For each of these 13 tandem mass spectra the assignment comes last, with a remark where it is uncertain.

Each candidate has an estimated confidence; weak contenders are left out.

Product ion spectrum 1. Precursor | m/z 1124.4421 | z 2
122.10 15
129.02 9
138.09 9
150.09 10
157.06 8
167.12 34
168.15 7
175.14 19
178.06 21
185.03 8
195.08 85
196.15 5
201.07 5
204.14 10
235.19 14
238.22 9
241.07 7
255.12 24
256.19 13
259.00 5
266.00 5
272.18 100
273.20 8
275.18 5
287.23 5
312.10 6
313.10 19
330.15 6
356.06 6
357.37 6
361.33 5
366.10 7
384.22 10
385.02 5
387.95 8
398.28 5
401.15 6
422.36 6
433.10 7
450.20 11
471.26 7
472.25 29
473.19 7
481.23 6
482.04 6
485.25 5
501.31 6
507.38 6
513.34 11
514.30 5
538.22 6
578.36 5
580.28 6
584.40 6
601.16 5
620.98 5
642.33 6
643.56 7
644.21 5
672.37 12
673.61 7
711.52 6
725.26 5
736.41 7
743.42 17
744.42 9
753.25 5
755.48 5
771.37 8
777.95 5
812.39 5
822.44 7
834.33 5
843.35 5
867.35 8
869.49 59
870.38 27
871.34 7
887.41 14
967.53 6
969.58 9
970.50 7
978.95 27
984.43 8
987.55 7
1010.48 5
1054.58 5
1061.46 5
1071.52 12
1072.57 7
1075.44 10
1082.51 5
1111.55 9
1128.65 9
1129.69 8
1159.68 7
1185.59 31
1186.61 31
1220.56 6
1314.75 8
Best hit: GHPSAGAEEEGGSDGS(+79.97)AAEAEPR
Estimated probability: 75%
Other contenders: GHPSAGAEEEGGS(+79.97)DGSAAEAEPR, 25%
Localization is not certain.
Protein match: Eukaryotic translation initiation factor 3 subunit B (Eif3b, Q8JZQ9)
Protein positions: 108-130
Measured neutral mass: 2246.870 Da
What each peak is (top candidate): 157.06 = y1-H2O; 167.12 = a2; 175.14 = y1; 178.06 = b2-NH3; 195.08 = b2; 255.12 = y2-NH3; 272.18 = y2; 384.22 = y3-NH3; 401.15 = y3; 450.20 = b5; 472.25 = y4; 473.19 = y4 isotope; 507.38 = b6; 578.36 = b7; 601.16 = y5; 642.33 = y13++; 672.37 = y6; 743.42 = y7; 744.42 = y7 isotope; 771.37 = y15++; 812.39 = y8-H3PO4; 869.49 = y9-H3PO4; 870.38 = y9-H3PO4 isotope; 967.53 = y9; 984.43 = y10-H3PO4; 1061.46 = b12-H2O; 1071.52 = y11-H3PO4; 1072.57 = y11-H3PO4 isotope; 1075.44 = precursor-H3PO4++; 1082.51 = y10; 1128.65 = y12-H3PO4; 1129.69 = y12-H3PO4 isotope; 1185.59 = y13-H3PO4

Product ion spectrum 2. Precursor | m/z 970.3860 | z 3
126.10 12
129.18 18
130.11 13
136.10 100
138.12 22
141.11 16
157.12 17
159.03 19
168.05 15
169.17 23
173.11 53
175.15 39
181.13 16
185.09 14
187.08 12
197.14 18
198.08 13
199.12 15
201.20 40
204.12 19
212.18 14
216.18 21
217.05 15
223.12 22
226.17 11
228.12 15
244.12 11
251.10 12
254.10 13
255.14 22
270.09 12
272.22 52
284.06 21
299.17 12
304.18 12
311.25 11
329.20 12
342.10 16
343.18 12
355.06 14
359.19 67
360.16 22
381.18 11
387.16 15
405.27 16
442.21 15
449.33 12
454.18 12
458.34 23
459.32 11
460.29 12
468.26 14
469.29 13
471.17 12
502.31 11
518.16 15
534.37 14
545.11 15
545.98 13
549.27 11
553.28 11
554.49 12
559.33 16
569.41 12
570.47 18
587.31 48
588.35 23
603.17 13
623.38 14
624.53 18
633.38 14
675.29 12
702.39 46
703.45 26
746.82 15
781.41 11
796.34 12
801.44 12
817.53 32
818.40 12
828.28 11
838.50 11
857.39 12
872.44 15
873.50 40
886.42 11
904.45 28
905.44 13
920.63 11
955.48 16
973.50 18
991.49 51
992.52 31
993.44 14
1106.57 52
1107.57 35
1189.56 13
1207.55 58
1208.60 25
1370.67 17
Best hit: SIS(+79.97)QSSTDSYSSAASYTDSSDDEVSPR
Estimated probability: 30%
Other contenders: SISQS(+79.97)STDSYSSAASYTDSSDDEVSPR, 25%; SISQSS(+79.97)TDSYSSAASYTDSSDDEVSPR, 20%; SISQSST(+79.97)DSYSSAASYTDSSDDEVSPR, 5%
Localization is not certain.
Protein match: S-adenosylhomocysteine hydrolase-like protein 1 (Ahcyl1, Q80SW1)
Protein positions: 66-92
Measured neutral mass: 2908.136 Da
What each peak is (top candidate): 136.10 = imm(Y); 157.12 = y1-H2O; 173.11 = a2; 175.15 = y1; 201.20 = b2; 255.14 = y2-NH3; 270.09 = b3-H3PO4; 272.22 = y2; 359.19 = y3; 360.16 = y3 isotope; 458.34 = y4; 468.26 = a4; 587.31 = y5; 588.35 = y5 isotope; 702.39 = y6; 703.45 = y6 isotope; 817.53 = y7; 818.40 = y7 isotope; 886.42 = b8 or y8-H2O; 904.45 = y8; 905.44 = y8 isotope; 973.50 = b9 or y9-H2O; 991.49 = y9; 992.52 = y9 isotope; 1106.57 = y10; 1107.57 = y10 isotope; 1189.56 = y11-H2O; 1207.55 = y11; 1208.60 = y11 isotope; 1370.67 = y12

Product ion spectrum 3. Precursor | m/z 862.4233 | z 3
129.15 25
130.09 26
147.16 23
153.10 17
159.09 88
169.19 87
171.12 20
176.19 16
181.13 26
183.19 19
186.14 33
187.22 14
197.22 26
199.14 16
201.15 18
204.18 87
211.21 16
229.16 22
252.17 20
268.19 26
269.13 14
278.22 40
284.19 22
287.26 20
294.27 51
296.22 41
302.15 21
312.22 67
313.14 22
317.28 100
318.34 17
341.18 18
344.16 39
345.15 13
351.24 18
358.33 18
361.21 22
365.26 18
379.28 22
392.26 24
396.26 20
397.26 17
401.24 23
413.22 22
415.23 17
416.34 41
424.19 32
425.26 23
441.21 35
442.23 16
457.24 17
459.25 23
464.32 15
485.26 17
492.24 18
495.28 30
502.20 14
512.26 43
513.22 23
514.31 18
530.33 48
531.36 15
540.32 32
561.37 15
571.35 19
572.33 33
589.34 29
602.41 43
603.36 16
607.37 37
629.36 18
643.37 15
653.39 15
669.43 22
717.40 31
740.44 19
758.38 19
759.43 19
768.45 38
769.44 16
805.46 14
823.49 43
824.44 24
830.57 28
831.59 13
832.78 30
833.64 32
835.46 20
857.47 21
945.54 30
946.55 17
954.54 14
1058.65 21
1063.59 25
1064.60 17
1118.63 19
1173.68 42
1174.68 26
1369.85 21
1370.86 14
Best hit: TGQGDAPLT(+79.97)PPTPVDLDLDWVLGK
Estimated probability: 70%
Other contenders: TGQGDAPLTPPT(+79.97)PVDLDLDWVLGK, 25%
Localization is not certain.
Protein match: Phosphoribosylformylglycinamidine synthase (Pfas, Q5SUR0)
Protein positions: 611-634
Measured neutral mass: 2584.248 Da
What each peak is (top candidate): 129.15 = y1-H2O; 130.09 = y1-NH3; 147.16 = y1; 186.14 = y2-H2O; 204.18 = y2; 287.26 = b3; 317.28 = y3; 344.16 = b4; 416.34 = y4; 441.21 = b5-H2O; 459.25 = b5; 512.26 = b6-H2O; 530.33 = b6; 531.36 = b6 isotope; 602.41 = y5; 603.36 = y5 isotope; 717.40 = y6; 740.44 = b8; 823.49 = b9-H3PO4; 824.44 = b9-H3PO4 isotope; 830.57 = y7; 831.59 = y7 isotope; 832.78 = y15++; 945.54 = y8; 946.55 = y8 isotope; 1058.65 = y9; 1118.63 = b12-H3PO4; 1173.68 = y10; 1174.68 = y10 isotope; 1369.85 = y12; 1370.86 = y12 isotope

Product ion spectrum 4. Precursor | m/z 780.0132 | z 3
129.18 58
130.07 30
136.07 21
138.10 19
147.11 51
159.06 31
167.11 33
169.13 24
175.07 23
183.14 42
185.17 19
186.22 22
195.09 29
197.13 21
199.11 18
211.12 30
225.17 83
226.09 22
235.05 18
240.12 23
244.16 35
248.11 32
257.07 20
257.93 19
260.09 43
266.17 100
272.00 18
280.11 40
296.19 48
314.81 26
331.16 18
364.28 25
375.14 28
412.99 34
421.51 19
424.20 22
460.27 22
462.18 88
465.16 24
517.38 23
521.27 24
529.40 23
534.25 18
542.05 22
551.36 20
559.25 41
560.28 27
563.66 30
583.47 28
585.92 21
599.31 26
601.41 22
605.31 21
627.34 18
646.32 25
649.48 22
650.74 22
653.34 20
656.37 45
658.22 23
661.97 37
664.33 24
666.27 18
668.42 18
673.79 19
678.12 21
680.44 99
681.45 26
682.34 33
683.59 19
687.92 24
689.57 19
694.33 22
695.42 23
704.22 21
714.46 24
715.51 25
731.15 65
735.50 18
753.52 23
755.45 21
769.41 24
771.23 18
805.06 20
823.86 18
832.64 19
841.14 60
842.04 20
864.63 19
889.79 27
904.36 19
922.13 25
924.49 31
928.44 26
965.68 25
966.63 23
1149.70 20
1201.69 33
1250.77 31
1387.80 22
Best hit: HSAPS(+79.97)PPVSVGS(+79.97)EEHPHSVLK
Estimated probability: 90%
Other contenders: HSAPS(+79.97)PPVSVGSEEHPHS(+79.97)VLK, 5%
Localization is not certain.
Protein match: Purine-rich element-binding protein gamma (Purg, Q8R4E6)
Protein positions: 155-175
Measured neutral mass: 2337.018 Da
What each peak is (top candidate): 129.18 = y1-H2O; 147.11 = y1; 197.13 = a2 or b4++; 225.17 = b2; 260.09 = y2; 280.11 = b6-H3PO4++; 296.19 = b3; 462.18 = b5-H3PO4; 559.25 = b6-H3PO4; 583.47 = y5 or b12-H3PO4++; 601.41 = y11-H3PO4++; 656.37 = b7-H3PO4; 680.44 = y6; 681.45 = y6 isotope; 755.45 = b8-H3PO4; 841.14 = y16-H3PO4++ or y15++; 924.49 = y17-H3PO4++

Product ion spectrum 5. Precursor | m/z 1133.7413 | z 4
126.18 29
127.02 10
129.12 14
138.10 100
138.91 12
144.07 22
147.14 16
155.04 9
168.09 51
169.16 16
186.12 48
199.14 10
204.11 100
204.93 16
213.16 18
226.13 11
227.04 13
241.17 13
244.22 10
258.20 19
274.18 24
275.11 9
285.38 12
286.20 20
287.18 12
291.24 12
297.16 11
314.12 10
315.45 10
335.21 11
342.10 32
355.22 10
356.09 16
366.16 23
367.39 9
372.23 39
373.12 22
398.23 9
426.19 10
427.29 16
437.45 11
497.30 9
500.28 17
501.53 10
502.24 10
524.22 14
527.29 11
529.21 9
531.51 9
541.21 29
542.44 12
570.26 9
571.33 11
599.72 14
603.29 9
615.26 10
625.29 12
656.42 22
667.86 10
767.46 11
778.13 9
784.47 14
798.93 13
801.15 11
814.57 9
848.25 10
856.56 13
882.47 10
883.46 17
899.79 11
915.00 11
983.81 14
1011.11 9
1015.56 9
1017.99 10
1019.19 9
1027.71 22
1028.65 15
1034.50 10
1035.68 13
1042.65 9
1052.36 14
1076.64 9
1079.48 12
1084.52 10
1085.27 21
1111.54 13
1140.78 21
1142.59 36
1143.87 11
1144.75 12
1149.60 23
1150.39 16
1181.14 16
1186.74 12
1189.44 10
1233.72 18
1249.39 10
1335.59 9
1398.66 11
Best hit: none found
Measured neutral mass: 4530.936 Da

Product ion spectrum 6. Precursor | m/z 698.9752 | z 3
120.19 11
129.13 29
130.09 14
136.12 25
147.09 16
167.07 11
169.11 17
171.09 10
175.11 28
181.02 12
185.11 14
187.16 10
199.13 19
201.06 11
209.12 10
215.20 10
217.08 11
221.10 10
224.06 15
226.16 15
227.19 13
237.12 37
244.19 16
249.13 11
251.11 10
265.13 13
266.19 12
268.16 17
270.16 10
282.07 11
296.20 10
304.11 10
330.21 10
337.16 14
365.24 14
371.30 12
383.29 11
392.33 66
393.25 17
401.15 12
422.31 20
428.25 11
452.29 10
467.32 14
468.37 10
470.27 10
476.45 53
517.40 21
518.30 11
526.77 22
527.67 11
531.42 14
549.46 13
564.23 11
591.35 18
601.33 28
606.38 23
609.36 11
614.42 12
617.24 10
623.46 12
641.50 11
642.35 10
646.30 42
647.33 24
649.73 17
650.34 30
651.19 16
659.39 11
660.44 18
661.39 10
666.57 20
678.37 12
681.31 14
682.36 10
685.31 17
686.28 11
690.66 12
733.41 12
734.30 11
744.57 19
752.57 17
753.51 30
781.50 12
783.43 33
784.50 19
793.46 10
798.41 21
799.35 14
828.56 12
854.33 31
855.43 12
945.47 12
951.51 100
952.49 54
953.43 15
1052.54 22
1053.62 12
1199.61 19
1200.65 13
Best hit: SPTNSS(+79.97)EIFTPAHEENVR
Estimated probability: 65%
Other contenders: SPTNS(+79.97)SEIFTPAHEENVR, 20%; SPTNSSEIFT(+79.97)PAHEENVR, 5%; S(+79.97)PTNSSEIFTPAHEENVR, 5%
Localization is not certain.
Protein match: Mapk-regulated corepressor-interacting protein 1 (Mcrip1, Q3UGS4)
Protein positions: 21-38
Measured neutral mass: 2093.904 Da
What each peak is (top candidate): 120.19 = imm(F); 167.07 = b2-H2O; 175.11 = y1; 185.11 = b2; 268.16 = b3-H2O; 392.33 = y6++ or b7++; 476.45 = y8++; 517.40 = y4; 526.77 = y9++; 646.30 = y5; 666.57 = precursor-H3PO4+++; 685.31 = b7-H3PO4; 783.43 = y6; 784.50 = y6 isotope; 798.41 = b8-H3PO4; 799.35 = b8-H3PO4 isotope; 854.33 = b15++ or y7; 945.47 = b9-H3PO4; 951.51 = y8; 952.49 = y8 isotope; 1052.54 = y9; 1053.62 = y9 isotope; 1199.61 = y10; 1200.65 = y10 isotope

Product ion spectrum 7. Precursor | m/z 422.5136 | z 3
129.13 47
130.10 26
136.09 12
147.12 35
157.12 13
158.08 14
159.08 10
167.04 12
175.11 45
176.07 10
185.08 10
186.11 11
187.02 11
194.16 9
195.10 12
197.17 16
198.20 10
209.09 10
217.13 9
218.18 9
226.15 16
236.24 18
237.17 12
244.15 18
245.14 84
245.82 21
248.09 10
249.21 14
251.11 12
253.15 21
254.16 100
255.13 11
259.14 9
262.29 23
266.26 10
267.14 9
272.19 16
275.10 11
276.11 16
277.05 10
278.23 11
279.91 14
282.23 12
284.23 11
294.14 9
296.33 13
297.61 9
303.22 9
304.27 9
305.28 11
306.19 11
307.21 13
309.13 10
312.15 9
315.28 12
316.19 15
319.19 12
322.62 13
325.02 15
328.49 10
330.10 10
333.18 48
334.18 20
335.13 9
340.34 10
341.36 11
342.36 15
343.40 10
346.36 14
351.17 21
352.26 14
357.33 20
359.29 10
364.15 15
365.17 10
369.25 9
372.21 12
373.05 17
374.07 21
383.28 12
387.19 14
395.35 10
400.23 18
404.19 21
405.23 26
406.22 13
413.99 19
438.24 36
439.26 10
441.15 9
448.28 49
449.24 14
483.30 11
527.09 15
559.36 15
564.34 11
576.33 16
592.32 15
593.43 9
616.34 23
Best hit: RPDS(+79.97)PGQDASR
Estimated probability: 99%
Other contenders: none
Protein match: APC membrane recruitment protein 2 (Amer2, Q8CCJ4)
Protein positions: 241-251
Measured neutral mass: 1264.519 Da
What each peak is: 129.13 = a1; 175.11 = y1; 226.15 = a2; 245.14 = y2-NH3; 254.16 = b2; 333.18 = y3; 369.25 = b3; 438.24 = b4-H3PO4; 439.26 = b4-H3PO4 isotope; 448.28 = y4; 576.33 = y5

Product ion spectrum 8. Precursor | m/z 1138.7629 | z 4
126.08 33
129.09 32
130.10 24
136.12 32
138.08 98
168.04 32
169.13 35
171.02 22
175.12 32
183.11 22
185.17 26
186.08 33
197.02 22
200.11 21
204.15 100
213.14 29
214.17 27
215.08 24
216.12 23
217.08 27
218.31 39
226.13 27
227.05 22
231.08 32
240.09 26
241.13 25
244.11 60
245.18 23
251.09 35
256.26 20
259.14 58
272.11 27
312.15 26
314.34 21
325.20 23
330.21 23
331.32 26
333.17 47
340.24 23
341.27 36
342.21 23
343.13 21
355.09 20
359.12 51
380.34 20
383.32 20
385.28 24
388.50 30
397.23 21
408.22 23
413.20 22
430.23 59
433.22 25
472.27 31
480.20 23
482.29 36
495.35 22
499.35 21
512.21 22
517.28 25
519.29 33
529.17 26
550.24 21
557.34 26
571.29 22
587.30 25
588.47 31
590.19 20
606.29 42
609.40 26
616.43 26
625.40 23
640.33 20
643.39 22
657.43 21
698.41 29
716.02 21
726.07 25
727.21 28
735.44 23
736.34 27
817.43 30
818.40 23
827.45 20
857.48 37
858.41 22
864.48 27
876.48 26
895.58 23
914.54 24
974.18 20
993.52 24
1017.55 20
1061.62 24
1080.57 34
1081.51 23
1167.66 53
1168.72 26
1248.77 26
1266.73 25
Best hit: no reliable match
Measured neutral mass: 4551.022 Da

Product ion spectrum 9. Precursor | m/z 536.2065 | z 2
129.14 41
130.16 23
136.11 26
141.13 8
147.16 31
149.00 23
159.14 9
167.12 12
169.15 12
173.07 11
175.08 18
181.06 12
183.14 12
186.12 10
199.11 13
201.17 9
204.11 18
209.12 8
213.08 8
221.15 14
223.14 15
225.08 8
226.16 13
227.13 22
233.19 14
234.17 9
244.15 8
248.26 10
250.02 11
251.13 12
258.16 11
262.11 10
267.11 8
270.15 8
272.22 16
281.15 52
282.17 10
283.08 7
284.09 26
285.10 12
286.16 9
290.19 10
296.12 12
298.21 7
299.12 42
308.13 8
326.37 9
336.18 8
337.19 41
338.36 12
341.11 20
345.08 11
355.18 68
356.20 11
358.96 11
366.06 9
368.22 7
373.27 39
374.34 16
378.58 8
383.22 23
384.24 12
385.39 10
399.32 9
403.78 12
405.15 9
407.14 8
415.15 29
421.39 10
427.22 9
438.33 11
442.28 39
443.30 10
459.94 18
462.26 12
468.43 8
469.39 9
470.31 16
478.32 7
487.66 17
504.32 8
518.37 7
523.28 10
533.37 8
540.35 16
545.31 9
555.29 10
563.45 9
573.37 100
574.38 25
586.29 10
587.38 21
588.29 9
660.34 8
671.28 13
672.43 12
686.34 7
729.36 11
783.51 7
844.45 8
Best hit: EDGVMS(+79.97)PEK
Estimated probability: 99%
Other contenders: none
Protein match: Reticulon-4 (Rtn4, Q99P72)
Protein positions: 339-347
Measured neutral mass: 1070.398 Da
What each peak is: 129.14 = y1-H2O; 147.16 = y1; 227.13 = b2-H2O; 284.09 = b3-H2O; 336.18 = y5++; 373.27 = y3; 383.22 = b4-H2O; 442.28 = y4-H3PO4; 443.30 = y4-H3PO4 isotope; 540.35 = y4; 573.37 = y5-H3PO4; 574.38 = y5-H3PO4 isotope; 671.28 = y5; 729.36 = y7-H3PO4; 844.45 = y8-H3PO4

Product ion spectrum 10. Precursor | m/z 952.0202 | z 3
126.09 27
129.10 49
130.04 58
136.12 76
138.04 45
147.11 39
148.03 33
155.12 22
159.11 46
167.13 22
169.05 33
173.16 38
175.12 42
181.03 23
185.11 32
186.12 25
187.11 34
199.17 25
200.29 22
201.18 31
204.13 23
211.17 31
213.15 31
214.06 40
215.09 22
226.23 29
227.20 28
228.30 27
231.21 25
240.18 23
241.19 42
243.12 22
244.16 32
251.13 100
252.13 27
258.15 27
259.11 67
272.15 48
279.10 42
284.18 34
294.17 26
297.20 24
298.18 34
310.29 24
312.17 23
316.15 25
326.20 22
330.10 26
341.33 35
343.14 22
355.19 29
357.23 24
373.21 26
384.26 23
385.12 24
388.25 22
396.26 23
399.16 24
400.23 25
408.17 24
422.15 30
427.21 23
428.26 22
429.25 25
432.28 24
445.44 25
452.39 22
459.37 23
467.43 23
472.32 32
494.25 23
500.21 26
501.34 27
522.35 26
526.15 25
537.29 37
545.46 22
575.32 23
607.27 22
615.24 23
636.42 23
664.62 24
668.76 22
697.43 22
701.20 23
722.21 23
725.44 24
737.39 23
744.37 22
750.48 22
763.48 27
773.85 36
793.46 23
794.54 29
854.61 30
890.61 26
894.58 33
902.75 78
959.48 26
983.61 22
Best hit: no confident match
Measured neutral mass: 2853.039 Da

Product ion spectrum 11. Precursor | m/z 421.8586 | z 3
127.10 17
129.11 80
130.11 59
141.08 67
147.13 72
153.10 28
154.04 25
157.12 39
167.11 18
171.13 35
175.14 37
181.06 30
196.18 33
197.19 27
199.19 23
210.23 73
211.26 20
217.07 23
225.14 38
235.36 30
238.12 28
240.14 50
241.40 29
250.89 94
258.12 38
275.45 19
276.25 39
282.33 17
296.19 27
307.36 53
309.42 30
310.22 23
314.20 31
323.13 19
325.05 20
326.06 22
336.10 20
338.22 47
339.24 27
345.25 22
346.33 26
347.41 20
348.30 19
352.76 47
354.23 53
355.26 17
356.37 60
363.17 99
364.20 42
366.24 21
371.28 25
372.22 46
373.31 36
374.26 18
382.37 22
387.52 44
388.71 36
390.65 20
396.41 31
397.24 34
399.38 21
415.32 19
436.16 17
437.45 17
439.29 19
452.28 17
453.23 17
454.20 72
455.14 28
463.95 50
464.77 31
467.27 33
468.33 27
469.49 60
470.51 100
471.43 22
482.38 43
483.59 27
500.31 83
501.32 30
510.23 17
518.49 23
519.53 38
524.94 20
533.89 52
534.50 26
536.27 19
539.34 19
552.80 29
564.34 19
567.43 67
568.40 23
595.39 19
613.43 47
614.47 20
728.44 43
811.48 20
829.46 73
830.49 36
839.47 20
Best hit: VGT(+79.97)PTDIHSEK
Estimated probability: 99%
Other contenders: none
Protein match: Ankyrin-2 (Ank2, Q8C8R3)
Protein positions: 2230-2240
Measured neutral mass: 1262.554 Da
What each peak is: 129.11 = a2 or y1-H2O; 147.13 = y1; 157.12 = b2; 240.14 = b3-H3PO4; 276.25 = y2; 307.36 = y5++; 338.22 = b3; 345.25 = y3-H2O; 363.17 = y3; 415.32 = y7++; 463.95 = y8++; 500.31 = y4; 501.32 = y4 isotope; 536.27 = b5; 613.43 = y5; 614.47 = y5 isotope; 728.44 = y6; 829.46 = y7; 830.49 = y7 isotope

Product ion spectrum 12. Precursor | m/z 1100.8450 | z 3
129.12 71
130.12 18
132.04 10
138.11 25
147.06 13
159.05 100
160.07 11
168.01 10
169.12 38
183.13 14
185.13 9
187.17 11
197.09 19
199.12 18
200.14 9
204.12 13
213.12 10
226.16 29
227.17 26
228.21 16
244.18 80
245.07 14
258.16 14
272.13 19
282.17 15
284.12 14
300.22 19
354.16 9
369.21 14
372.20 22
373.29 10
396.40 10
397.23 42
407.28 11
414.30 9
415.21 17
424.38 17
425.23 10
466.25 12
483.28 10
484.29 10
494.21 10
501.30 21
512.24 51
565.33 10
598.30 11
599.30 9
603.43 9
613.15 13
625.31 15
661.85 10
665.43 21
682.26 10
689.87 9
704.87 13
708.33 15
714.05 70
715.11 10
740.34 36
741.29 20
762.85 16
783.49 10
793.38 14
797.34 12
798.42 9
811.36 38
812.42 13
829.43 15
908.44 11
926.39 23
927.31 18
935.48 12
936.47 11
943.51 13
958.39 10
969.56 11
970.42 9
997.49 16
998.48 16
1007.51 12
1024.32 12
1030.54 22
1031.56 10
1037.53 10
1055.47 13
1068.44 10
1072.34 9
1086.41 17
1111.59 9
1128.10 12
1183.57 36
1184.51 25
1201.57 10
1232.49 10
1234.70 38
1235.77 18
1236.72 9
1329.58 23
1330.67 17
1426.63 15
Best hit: KVPVPEGLDLDAWINEPPSDS(+79.97)ESEDEKPK
Estimated probability: 50%
Other contenders: KVPVPEGLDLDAWINEPPSDSES(+79.97)EDEKPK, 50%
Localization is not certain.
Protein match: AP-3 complex subunit delta-1 (Ap3d1, O54774)
Protein positions: 614-642
Measured neutral mass: 3299.513 Da
What each peak is (top candidate): 129.12 = y1-H2O; 147.06 = y1; 159.05 = imm(W); 226.16 = y2-H2O; 244.18 = y2; 354.16 = b7++ or y3-H2O; 372.20 = y3; 407.28 = b4-NH3; 424.38 = b4; 483.28 = y4-H2O; 484.29 = y4-NH3; 501.30 = y4; 598.30 = y5-H2O; 935.48 = b9; 1030.54 = y9-H3PO4 or b10-H2O; 1068.44 = precursor-H3PO4+++; 1183.57 = y20++; 1234.70 = b12; 1235.77 = b12 isotope; 1329.58 = y12-H3PO4; 1426.63 = y13-H3PO4

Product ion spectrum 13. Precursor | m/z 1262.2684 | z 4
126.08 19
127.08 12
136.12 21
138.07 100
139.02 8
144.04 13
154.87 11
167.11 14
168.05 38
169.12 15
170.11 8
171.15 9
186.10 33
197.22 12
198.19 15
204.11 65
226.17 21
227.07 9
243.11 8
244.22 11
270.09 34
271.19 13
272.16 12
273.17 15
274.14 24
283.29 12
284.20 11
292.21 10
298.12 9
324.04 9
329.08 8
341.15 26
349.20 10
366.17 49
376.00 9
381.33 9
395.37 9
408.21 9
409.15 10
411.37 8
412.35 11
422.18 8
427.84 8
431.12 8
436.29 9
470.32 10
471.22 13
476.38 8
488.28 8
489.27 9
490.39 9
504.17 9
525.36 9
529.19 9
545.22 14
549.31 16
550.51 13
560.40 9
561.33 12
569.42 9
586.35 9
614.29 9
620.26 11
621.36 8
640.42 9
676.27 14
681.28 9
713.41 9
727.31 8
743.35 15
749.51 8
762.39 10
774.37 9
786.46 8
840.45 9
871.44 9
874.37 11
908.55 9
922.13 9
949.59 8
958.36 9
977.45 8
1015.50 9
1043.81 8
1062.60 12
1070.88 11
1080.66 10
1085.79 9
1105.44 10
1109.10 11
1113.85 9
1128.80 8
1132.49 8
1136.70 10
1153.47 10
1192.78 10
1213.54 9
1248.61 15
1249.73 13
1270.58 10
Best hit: not identified
Measured neutral mass: 5045.044 Da

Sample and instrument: Sample species: Mus musculus. Run on Orbitrap Fusion Lumos. Fragments were measured at unit resolution, so match them within 0.5 m/z.